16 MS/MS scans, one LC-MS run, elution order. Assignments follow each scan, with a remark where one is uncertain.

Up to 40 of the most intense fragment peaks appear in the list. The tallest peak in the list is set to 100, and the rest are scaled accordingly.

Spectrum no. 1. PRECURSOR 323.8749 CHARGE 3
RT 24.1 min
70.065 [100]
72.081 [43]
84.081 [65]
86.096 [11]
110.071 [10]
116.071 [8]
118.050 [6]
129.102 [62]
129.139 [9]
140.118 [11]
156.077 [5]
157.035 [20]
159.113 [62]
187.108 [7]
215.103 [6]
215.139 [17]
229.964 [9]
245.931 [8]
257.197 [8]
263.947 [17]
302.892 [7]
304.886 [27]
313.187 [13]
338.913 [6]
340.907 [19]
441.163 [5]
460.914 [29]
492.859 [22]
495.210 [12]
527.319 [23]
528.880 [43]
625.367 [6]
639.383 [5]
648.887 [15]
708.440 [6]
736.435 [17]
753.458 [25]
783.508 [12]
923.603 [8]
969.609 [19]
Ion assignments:
215.139	y2 +PV
527.319	y5 +PSK
783.508	y7 +KK
187.108	b2 +SV
159.113	a2
969.609	prec
313.187	internal KPS
70.065	immonium P
72.081	immonium V
84.081	immonium K-NH3
Proposed peptide: SVKKPSKPV (prob. 90%)
Protein: Vascular endothelial zinc finger 1 (VEZF1, Q14119); Position in protein: 162-170; Observed mass: 968.603 Da

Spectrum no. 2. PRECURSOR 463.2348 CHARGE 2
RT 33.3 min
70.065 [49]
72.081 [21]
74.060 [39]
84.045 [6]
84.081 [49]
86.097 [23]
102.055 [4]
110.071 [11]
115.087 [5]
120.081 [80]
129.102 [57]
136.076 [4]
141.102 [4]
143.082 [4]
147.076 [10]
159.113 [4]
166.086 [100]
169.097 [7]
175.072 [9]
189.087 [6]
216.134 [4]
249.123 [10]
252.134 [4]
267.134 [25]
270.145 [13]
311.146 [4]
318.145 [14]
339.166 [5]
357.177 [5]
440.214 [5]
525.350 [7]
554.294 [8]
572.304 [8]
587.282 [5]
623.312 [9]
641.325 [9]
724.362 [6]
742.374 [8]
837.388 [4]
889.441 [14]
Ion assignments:
166.086	y1 +F
267.134	y2 +T
175.072	b2 +SS
572.304	b6
249.123	y2-H2O
554.294	b6-H2O
641.325	b7-H2O
742.374	b8-H2O
147.076	a2
141.102	internal PA-CO
169.097	internal PA
189.087	internal TS
216.134	internal SK
252.134	internal PAT-H2O
270.145	internal PAT
357.177	internal PATS
70.065	immonium P
74.060	immonium T
84.081	immonium K-NH3
120.081	immonium F
Proposed peptide: SSKPATSTF (prob. 99%)
Protein: Transcription factor 4 (TCF4, P15884); Position in protein: 203-211; Observed mass: 924.455 Da

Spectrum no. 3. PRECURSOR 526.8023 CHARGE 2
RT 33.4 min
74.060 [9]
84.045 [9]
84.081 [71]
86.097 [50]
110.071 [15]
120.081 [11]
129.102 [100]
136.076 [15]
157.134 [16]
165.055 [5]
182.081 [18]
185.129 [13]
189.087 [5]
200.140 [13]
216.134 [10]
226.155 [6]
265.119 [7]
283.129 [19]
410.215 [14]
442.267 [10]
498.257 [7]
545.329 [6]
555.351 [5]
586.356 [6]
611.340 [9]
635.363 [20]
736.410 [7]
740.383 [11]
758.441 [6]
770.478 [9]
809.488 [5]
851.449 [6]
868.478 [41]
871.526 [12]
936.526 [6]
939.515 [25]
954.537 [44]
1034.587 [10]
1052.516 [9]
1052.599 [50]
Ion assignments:
182.081	y1 +Y
283.129	y2 +T
498.257	y4 +SK
611.340	y5 +L
740.383	y6 +E
868.478	y7 +K
939.515	y8 +A
185.129	b2 +IA
442.267	b4 +KE
555.351	b5 +L
770.478	b7 +SK
871.526	b8 +T
265.119	y2-H2O
851.449	y7-NH3
157.134	a2
1052.599	prec
74.060	immonium T
84.045	immonium E-H2O
84.081	immonium K-NH3
86.097	immonium L/I
136.076	immonium Y
Proposed peptide: IAKELSKTY (prob. 99%)
Protein: E3 SUMO-protein ligase ZBED1 (ZBED1, O96006); Position in protein: 451-459; Observed mass: 1051.590 Da

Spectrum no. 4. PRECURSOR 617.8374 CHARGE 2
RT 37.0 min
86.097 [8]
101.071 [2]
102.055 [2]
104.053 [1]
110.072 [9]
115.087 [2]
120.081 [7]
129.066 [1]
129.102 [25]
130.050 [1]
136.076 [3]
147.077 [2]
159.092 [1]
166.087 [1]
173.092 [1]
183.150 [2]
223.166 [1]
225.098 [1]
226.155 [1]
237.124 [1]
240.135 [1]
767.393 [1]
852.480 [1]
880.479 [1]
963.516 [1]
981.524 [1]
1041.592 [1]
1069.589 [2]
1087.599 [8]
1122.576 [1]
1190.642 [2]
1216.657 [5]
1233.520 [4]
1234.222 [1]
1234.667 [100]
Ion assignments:
166.087	y1 +F
237.124	y2 +A
1069.589	b10
767.393	b7-NH3
880.479	b8-NH3
981.524	b9-NH3
1041.592	a10
1234.667	prec
86.097	immonium L/I
120.081	immonium F
Proposed peptide: VSRRNGNLTAF (prob. 60%)
Observed mass: 1233.660 Da

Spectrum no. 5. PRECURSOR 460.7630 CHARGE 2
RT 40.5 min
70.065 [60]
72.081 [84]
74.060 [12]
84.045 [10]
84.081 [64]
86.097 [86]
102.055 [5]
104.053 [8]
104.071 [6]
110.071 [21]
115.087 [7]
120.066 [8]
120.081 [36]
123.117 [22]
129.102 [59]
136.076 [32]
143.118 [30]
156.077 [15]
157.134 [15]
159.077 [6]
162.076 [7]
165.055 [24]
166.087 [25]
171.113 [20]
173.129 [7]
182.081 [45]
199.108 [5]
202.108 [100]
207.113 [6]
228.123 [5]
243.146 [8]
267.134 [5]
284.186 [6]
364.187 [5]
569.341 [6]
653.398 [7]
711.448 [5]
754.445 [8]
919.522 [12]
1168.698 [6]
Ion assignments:
182.081	y1 +Y
171.113	b2 +VA
569.341	b6
143.118	a2
72.081	immonium V
84.081	immonium K-NH3
86.097	immonium L/I
136.076	immonium Y
Proposed peptide: VANKVGGIY (prob. 70%) / GIREIGLY (prob. 10%)
Observed mass: 919.511 Da

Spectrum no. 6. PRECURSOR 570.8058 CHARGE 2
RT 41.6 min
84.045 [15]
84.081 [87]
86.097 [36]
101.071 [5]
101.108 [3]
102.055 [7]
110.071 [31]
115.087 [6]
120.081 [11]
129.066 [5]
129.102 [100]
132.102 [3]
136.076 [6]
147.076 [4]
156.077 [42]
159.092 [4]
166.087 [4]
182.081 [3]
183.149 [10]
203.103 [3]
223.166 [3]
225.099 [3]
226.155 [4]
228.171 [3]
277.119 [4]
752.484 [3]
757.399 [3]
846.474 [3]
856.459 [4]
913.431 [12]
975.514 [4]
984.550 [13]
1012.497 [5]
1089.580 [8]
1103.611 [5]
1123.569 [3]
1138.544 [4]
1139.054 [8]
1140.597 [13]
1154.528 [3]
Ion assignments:
166.087	y1 +F
913.431	y7
1012.497	y8 +V
228.171	b2 +KV
846.474	b7
975.514	b8 +E
277.119	y2-H2O
101.108	a1
1140.597	prec
84.045	immonium E-H2O
84.081	immonium K-NH3
102.055	immonium E
120.081	immonium F
136.076	immonium Y
Proposed peptide: KVYERAVEF (prob. 90%)
Protein: Crooked neck-like protein 1 (CRNKL1, Q9BZJ0); Position in protein: 397-405; Observed mass: 1139.597 Da

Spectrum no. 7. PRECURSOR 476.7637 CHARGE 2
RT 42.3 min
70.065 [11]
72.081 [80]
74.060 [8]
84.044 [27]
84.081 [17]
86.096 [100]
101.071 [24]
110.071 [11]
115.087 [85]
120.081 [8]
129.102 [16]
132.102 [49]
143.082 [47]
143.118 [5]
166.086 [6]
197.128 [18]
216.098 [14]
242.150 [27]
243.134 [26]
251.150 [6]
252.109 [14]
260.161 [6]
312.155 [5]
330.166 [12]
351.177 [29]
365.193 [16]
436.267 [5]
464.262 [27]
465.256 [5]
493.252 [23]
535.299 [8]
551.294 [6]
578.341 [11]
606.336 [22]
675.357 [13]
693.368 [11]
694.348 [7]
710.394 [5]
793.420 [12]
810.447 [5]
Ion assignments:
132.102	y1 +L
260.161	y2 +Q
810.447	y7
143.082	b2 +AA
242.150	b3 +V
493.252	b5 +NH
606.336	b6 +I
693.368	b7 +S
243.134	y2-NH3
330.166	y3-NH3
694.348	y6-NH3
793.420	y7-NH3
675.357	b7-H2O
115.087	a2
465.256	a5
578.341	a6
216.098	internal SQ
251.150	internal HI
252.109	internal NH
351.177	internal VNH
365.193	internal NHI
464.262	internal VNHI
72.081	immonium V
84.044	immonium Q-NH3
86.096	immonium L/I
101.071	immonium Q
110.071	immonium H
Proposed peptide: AAVNHISQL (prob. 99%)
Protein: Armadillo-like helical domain-containing protein 3 (ARMH3, Q5T2E6); Position in protein: 608-616; Observed mass: 951.513 Da

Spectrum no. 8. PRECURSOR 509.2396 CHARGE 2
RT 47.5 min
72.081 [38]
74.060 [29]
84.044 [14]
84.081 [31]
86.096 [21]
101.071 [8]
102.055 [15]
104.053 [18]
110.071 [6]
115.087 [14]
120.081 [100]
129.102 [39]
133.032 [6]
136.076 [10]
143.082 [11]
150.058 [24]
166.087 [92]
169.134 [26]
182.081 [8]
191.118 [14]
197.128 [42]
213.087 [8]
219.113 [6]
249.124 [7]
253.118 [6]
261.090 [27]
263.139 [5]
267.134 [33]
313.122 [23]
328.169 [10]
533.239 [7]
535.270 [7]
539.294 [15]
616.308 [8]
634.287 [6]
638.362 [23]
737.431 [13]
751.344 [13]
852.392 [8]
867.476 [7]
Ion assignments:
166.087	y1 +F
267.134	y2 +T
219.113	b2 +FA
535.270	b5 +KGM
751.344	b7 +SE
852.392	b8 +T
249.124	y2-H2O
191.118	a2
74.060	immonium T
84.044	immonium E-H2O
84.081	immonium K-NH3
102.055	immonium E
104.053	immonium M
120.081	immonium F
Proposed peptide: FAKGMSETF (prob. 99%)
Protein: Protein canopy homolog 3 (CNPY3, Q9BT09); Position in protein: 122-130; Observed mass: 1016.465 Da

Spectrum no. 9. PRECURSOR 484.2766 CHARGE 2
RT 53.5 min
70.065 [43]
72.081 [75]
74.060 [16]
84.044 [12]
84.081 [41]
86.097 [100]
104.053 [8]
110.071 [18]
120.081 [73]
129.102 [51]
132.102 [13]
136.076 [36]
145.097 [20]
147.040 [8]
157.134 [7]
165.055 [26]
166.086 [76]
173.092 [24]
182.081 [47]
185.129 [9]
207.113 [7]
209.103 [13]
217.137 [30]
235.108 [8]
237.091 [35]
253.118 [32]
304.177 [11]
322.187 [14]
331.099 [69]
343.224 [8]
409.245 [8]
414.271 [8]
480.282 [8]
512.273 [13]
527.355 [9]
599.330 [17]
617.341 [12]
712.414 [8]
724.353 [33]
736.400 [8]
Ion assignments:
166.086	y1 +F
253.118	y2 +S
173.092	b2 +TA
414.271	b4 +KL
527.355	b5 +L
235.108	y2-H2O
74.060	a1
145.097	a2
84.081	immonium K-NH3
86.097	immonium L/I
120.081	immonium F
Proposed peptide: TAKLLTSSF (prob. 99%)
Protein: Protein NLRC5 (NLRC5, Q86WI3); Position in protein: 1756-1764; Observed mass: 966.539 Da

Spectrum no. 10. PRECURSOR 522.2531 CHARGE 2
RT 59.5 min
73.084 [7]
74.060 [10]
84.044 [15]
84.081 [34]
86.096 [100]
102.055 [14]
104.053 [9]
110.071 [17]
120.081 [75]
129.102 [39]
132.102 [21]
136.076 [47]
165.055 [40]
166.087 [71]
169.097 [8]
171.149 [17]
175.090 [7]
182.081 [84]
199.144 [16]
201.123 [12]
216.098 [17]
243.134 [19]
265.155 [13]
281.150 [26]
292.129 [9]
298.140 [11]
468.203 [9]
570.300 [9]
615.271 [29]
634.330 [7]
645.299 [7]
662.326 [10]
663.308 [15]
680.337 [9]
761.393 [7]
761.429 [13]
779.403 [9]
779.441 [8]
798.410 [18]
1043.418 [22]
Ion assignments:
132.102	y1 +L
468.203	b4
615.271	b5 +F
243.134	y2-H2O
298.140	internal PAE
84.044	immonium E-H2O
86.096	immonium L/I
102.055	immonium E
104.053	immonium M
110.071	immonium H
120.081	immonium F
Proposed peptide: HAMQFPAEL (prob. 90%)
Protein: Adhesion G-protein coupled receptor G5 (ADGRG5, Q8IZF4); Position in protein: 109-117; Observed mass: 1042.492 Da

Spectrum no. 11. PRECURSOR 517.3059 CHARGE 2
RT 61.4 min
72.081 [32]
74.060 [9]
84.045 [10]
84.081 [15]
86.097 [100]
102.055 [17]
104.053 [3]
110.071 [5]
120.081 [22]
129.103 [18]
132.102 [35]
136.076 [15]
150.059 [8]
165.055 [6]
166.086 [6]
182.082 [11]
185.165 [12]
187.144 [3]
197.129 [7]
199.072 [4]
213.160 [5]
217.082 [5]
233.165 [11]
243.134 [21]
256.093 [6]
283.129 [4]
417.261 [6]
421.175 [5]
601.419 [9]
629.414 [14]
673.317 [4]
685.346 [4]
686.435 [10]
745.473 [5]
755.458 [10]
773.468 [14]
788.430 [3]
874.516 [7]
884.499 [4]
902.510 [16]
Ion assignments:
132.102	y1 +L
417.261	b3 +FIR
629.414	b5 +VI
686.435	b6 +G
773.468	b7 +S
902.510	b8 +E
243.134	y2-H2O
755.458	b7-H2O
884.499	b8-H2O
233.165	a2
601.419	a5
745.473	a7
874.516	a8
185.165	internal VI-CO
199.072	internal SE-H2O
213.160	internal VI
217.082	internal SE
72.081	immonium V
84.045	immonium E-H2O
86.097	immonium L/I
102.055	immonium E
120.081	immonium F
Proposed peptide: FIRVIGSEL (prob. 99%)
Protein: 26S proteasome regulatory subunit 7 (PSMC2, P35998); Position in protein: 237-245; Observed mass: 1032.597 Da

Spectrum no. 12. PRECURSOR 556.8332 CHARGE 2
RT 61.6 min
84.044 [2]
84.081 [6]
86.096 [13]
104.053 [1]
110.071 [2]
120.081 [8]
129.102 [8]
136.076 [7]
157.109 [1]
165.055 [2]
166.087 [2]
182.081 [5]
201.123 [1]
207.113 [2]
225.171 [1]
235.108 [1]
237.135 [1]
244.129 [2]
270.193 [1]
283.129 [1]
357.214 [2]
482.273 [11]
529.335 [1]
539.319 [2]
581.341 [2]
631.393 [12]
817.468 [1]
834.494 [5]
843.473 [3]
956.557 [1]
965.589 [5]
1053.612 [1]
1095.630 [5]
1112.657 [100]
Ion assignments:
166.087	y1 +F
631.393	y5
843.473	y7 +PD
956.557	y8 +L
270.193	b2 +RL
482.273	b4 +PD
581.341	b5 +V
834.494	b7 +PR
817.468	b7-NH3
1112.657	prec
86.096	immonium L/I
120.081	immonium F
Proposed peptide: RLPDVPRIF (prob. 99%)
Protein: Solute carrier family 67 member A1 (SLC67A1, Q96BI1); Position in protein: 236-244; Observed mass: 1111.652 Da

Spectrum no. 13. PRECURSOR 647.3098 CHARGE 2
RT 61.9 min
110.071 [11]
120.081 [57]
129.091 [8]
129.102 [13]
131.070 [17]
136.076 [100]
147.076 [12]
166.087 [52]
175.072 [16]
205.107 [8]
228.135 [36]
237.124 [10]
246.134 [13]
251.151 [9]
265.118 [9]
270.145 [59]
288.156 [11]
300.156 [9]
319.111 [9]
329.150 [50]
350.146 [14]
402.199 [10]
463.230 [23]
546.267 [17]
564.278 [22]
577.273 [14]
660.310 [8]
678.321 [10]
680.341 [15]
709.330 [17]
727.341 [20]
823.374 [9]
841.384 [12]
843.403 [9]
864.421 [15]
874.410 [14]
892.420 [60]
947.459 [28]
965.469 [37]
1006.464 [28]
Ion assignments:
166.087	y1 +F
329.150	y2 +Y
680.341	y5 +HLT
892.420	y7 +PD
1006.464	y8 +N
175.072	b2 +SS
288.156	b3 +I
402.199	b4 +N
864.421	b8
965.469	b9 +T
874.410	y7-H2O
270.145	b3-H2O
947.459	b9-H2O
147.076	a2
228.135	internal IN
237.124	internal TY-CO
251.151	internal HL
265.118	internal TY
350.146	internal PDH
463.230	internal PDHL
564.278	internal PDHLT
727.341	internal PDHLTY
110.071	immonium H
120.081	immonium F
136.076	immonium Y
Proposed peptide: SSINPDHLTYF (prob. 99%)
Protein: NEDD4-like E3 ubiquitin-protein ligase WWP2 (WWP2, O00308); Position in protein: 595-605; Observed mass: 1292.605 Da

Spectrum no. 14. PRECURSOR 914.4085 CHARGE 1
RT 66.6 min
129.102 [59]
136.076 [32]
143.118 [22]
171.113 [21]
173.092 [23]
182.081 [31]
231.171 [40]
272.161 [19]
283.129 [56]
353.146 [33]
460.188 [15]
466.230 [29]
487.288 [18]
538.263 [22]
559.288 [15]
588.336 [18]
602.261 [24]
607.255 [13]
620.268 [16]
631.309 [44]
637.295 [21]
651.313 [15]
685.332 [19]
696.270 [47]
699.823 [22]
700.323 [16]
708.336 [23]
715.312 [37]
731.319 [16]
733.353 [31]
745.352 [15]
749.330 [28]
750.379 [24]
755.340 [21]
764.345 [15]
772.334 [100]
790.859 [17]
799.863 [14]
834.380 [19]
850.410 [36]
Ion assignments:
460.188	y3 +M[Oxidation]FF
715.312	y6 +PTG
772.334	y7 +G
602.261	b7
749.330	b8 +F
651.313	y6-CH4SO
708.336	y7-CH4SO
538.263	b7-CH4SO
685.332	b8-CH4SO
731.319	b8-H2O
850.410	prec-CH4SO
Proposed peptide: AAGPTGM[Oxidation]FF (prob. 99%)
Protein: DNA-directed RNA polymerase II subunit RPB1 (POLR2A, P24928); Position in protein: 1495-1503; Observed mass: 913.401 Da

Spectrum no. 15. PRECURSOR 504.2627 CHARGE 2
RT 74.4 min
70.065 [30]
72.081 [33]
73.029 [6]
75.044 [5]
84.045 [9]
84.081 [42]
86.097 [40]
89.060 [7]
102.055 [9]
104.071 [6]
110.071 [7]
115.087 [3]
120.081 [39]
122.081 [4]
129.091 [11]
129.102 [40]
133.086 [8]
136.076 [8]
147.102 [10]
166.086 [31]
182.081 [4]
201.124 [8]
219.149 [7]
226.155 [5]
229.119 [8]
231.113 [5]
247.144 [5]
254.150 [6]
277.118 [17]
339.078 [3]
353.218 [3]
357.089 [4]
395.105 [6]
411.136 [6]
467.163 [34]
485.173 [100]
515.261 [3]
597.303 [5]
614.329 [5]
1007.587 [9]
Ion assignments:
166.086	y1 +F
247.144	b2 +FV
515.261	b5 +NPG
614.329	b6 +V
277.118	y2-H2O
597.303	b6-NH3
219.149	a2
254.150	internal PGV
353.218	internal PGVV
70.065	immonium P
72.081	immonium V
84.045	immonium E-H2O
102.055	immonium E
120.081	immonium F
Proposed peptide: FVNPGVVEF (prob. 99%)
Protein: Tetratricopeptide repeat protein 14 (TTC14, Q96N46); Position in protein: 257-265; Observed mass: 1006.511 Da

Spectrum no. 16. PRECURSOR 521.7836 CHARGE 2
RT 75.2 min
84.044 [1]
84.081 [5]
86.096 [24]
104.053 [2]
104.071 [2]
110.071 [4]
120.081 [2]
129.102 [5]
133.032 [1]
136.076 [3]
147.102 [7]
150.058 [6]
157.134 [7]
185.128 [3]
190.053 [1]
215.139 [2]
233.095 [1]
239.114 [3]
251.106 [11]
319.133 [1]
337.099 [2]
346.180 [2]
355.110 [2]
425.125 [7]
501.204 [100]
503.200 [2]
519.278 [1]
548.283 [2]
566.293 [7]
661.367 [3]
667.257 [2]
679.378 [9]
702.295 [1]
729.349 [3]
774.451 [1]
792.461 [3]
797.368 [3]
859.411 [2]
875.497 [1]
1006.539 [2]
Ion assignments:
150.058	y1 +M
251.106	y2 +T
239.114	b2 +HT
566.293	b5 +IVD
679.378	b6 +I
792.461	b7 +L
233.095	y2-H2O
346.180	y3-H2O
548.283	b5-H2O
661.367	b6-H2O
774.451	b7-H2O
875.497	b8-H2O
86.096	immonium L/I
104.053	immonium M
110.071	immonium H
Proposed peptide: HTIVDILTM (prob. 99%)
Protein: Cytoskeleton-associated protein 2 (CKAP2, Q8WWK9); Position in protein: 500-508; Observed mass: 1041.553 Da

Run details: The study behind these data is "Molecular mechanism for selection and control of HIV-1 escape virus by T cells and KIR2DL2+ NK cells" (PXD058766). The study covers Homo sapiens and Human immunodeficiency virus 1. Conditions of this sample: strain: CD4.221-C*12:02; material: B lymphoblastoid cells; treatment: HIV-1 NL4-3 PolV472A infection; genotype: virus Pol V472A mutant; time: 3 days post infection; extract: HLA class I peptides (W6/32 immunoprecipitation); fraction: even fraction pool. Which protease was used? None; the peptides were measured undigested. Spectrometer: Q Exactive HF.